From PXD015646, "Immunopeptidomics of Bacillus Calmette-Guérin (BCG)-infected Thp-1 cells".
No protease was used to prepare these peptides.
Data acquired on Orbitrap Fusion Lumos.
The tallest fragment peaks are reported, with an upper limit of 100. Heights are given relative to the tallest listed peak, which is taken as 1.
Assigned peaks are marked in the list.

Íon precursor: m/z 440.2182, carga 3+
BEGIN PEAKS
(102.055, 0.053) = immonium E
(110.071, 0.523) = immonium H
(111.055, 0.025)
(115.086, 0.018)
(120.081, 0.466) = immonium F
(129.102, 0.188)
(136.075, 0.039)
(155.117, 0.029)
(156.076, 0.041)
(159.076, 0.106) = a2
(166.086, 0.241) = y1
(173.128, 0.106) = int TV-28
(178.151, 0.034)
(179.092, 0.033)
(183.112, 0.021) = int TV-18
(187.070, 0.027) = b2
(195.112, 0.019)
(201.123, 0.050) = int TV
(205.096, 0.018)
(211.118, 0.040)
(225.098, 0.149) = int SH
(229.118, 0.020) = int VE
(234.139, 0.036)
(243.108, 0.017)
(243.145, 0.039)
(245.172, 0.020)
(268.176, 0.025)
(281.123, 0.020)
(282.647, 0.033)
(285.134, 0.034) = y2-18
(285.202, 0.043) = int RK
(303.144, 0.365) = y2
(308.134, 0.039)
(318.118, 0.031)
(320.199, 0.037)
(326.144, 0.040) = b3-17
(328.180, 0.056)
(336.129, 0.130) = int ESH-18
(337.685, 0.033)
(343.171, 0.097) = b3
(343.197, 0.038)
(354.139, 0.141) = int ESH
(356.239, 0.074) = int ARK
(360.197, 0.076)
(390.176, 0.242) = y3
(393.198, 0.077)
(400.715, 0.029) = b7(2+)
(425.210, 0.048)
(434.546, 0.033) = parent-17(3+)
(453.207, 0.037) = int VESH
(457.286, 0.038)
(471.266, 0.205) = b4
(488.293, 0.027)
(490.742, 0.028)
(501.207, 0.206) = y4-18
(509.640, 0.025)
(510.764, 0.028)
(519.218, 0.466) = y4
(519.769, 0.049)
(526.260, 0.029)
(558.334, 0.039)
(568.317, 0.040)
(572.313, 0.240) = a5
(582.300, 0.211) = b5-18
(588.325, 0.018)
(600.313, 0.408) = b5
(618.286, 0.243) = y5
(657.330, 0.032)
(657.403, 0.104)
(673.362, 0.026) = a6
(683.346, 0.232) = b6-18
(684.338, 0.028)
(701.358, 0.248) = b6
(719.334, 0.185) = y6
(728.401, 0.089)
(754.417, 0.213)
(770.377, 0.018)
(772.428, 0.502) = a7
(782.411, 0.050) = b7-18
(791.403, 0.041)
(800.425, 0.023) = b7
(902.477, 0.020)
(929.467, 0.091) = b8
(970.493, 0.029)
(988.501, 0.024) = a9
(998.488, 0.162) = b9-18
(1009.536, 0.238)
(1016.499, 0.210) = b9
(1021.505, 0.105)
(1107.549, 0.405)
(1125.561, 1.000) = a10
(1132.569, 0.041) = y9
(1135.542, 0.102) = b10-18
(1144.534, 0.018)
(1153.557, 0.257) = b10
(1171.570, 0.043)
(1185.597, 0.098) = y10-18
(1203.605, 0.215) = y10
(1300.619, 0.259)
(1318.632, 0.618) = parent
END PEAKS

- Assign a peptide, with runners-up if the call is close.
    DARKETVESHF: almost certain

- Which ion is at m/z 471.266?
  It is b4 at m/z 471.266: the first 4 residues (DARK), charge 1+.

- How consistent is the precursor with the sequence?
  The error is +1.1 ppm, given a calculated m/z of 440.2177.

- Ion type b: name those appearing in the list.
  b2, b3, b4, b5, b6, b7, b8, b9 and b10.